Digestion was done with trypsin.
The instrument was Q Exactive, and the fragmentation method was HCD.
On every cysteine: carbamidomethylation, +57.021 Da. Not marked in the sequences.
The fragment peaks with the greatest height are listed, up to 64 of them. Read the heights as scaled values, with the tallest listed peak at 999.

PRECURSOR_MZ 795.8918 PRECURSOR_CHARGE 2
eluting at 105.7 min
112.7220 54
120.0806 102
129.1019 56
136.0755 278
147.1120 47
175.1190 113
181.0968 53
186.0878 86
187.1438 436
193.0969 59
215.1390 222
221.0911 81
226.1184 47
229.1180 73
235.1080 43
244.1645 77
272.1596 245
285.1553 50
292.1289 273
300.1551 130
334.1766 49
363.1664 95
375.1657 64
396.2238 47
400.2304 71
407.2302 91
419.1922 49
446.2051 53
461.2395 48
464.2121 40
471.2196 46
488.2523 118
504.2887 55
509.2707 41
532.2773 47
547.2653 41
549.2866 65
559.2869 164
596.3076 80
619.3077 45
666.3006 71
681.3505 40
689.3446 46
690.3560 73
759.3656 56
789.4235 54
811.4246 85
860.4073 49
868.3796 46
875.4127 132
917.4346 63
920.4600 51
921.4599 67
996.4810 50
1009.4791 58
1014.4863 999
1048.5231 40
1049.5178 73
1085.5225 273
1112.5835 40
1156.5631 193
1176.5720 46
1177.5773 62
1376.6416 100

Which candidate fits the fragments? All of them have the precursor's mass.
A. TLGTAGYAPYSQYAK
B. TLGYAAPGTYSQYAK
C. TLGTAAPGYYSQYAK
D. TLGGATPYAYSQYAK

Select B (TLGYAAPGTYSQYAK). Matched b and y ions stand at 7 for A, 12 for B, 7 for C and 7 for D.

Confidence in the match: secure
Ions assigned:
129.1019  y1-H2O
136.0755  Imm-Y
147.1120  y1
187.1438  a2
193.0969  internal-GY-CO
215.1390  b2
221.0911  internal-GY
226.1184  internal-APG
235.1080  internal-YA
244.1645  a3
272.1596  b3
292.1289  internal-QY
334.1766  internal-LGY
363.1664  internal-QYA
419.1922  internal-PGTY
488.2523  b5-H2O
509.2707  y4
559.2869  b6-H2O
596.3076  y5
759.3656  y6
860.4073  y7
917.4346  y8
996.4810  y9-H2O
1014.4863  y9
1085.5225  y10
1156.5631  y11
1376.6416  y13